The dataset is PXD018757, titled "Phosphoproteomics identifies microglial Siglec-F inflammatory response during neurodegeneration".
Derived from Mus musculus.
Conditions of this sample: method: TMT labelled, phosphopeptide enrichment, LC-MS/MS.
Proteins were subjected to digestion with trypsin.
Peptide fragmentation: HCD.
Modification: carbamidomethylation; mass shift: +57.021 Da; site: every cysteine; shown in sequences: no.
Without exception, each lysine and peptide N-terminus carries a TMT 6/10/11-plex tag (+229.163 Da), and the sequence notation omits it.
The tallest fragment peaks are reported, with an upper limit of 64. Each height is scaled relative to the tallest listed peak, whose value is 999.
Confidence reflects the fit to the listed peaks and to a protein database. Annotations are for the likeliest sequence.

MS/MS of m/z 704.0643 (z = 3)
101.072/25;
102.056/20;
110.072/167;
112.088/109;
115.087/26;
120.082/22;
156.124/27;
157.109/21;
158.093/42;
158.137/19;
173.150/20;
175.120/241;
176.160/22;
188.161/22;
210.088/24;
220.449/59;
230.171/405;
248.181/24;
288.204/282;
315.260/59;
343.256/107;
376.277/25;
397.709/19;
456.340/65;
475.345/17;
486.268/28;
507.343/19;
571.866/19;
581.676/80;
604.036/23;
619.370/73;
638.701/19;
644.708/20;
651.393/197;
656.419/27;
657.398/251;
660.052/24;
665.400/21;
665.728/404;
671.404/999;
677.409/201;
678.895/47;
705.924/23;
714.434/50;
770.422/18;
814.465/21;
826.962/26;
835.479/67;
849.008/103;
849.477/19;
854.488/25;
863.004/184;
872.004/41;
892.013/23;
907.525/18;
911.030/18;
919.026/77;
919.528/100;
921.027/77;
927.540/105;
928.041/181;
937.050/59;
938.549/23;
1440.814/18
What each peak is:
mz,ion
175.120,y1 +R
288.204,y2 +L
343.256,b1 +I
456.340,b2 +I
656.419,b4 +AE
507.343,b5++ +K
571.866,b6++ +E
714.434,b8++ +ER
157.109,y1-H2O
158.093,y1-NH3
486.268,y4-H3PO4
678.895,y9-H3PO4++
835.479,y12-H3PO4++
705.924,b8-NH3++
863.004,b11-H3PO4++
315.260,a1
671.404,precursor-H3PO4+++
102.056,E immonium
112.088,R-NH3 immonium
230.171,tag ion
Plausible peptides: {"IIAEKEERVS[Phospho]ELR": "99%"}
Mass error: +5.2 ppm | Backbone bonds with an ion: 8 of 12 | Source protein: Gamma-aminobutyric acid type B receptor subunit 1 (Gabbr1, Q9WV18) | Protein's organism: Mus musculus | Order taken from the database: A3-E4, E7-R8, V9-E11